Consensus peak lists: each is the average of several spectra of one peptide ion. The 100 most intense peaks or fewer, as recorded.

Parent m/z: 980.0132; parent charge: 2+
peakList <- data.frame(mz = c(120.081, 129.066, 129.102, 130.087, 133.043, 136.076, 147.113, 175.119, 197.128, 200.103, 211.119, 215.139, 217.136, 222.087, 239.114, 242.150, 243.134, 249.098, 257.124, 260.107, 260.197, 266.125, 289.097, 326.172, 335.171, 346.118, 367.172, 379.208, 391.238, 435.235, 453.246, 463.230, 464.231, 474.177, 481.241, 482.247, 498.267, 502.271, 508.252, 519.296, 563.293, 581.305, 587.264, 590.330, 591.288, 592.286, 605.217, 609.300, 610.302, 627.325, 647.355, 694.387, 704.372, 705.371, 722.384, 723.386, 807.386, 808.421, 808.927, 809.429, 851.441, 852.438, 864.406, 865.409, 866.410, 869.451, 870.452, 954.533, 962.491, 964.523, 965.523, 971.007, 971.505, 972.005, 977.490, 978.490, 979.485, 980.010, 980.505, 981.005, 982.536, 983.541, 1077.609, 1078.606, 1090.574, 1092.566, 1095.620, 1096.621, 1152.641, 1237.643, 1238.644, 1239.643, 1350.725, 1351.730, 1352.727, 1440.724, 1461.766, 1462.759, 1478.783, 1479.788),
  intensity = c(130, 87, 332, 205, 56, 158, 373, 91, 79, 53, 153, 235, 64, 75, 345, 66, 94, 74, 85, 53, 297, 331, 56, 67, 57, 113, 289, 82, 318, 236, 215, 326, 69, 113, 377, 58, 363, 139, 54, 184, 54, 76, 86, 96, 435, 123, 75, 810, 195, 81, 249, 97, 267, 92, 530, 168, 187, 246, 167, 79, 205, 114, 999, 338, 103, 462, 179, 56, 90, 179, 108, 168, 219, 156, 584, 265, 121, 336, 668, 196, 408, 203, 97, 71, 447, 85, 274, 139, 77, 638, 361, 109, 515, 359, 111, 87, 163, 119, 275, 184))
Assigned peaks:
147.113: y1
260.197: y2
391.238: y3
519.296: y4
590.330: y5
647.355: y6
807.386: y7
864.406: y8
977.490: y9
1090.574: y10
1237.643: y11
1350.725: y12
1478.783: y13
808.421: y14(2+)
243.134: b2
481.241: b4
609.300: b5
722.384: b6
869.451: b7
982.536: b8
1095.620: b9
1152.641: b10
1440.724: b13
129.102: y1-H2O
130.087: y1-NH3
502.271: y4-NH3
1461.766: y13-NH3
326.172: b3-H2O
463.230: b4-H2O
591.288: b5-H2O
704.372: b6-H2O
851.441: b7-H2O
964.523: b8-H2O
1077.609: b9-H2O
215.139: a2
453.246: a4
581.305: a5
694.387: a6
954.533: a8
971.007: precursor-H2O(2+)
971.505: precursor-NH3(2+)
980.010: precursor(2+)
129.066: internal GA
200.103: internal AQ
211.119: internal TH-CO
239.114: internal TH
242.150: internal QL
257.124: internal GAQ
260.107: internal QM
266.125: internal HQ
289.097: internal C(cam)GA
346.118: internal GC(cam)GA
367.172: internal THQ
379.208: internal HQL
120.081: imm F
133.043: imm C(cam)
464.231: b4-H2O iso1
482.247: b4 iso1
592.286: b5-H2O iso1
610.302: b5 iso1
705.371: b6-H2O iso1
723.386: b6 iso1
808.927: y14(2+) iso1
809.429: y14(2+) iso2
852.438: b7-H2O iso1
865.409: y8 iso1
866.410: y8 iso2
870.452: b7 iso1
965.523: b8-H2O iso1
972.005: precursor-NH3(2+) iso1
978.490: y9 iso1
979.485: y9 iso2
980.505: precursor(2+) iso1
981.005: precursor(2+) iso2
983.541: b8 iso1
1078.606: b9-H2O iso1
1096.621: b9 iso1
1238.644: y11 iso1
1239.643: y11 iso2
1351.730: y12 iso1
1352.727: y12 iso2
1462.759: y13-NH3 iso1
1479.788: y13 iso1
Ranked matches:
1. EITHQLFLLGC(cam)GAQMLK - 99%
PTMs: carbamidomethylation on C11
Matched intensity: 91%
Cleavages seen: 15 of 16
Organism: Escherichia coli

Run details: This one is from Escherichia coli. Fragmentation was done with HCD.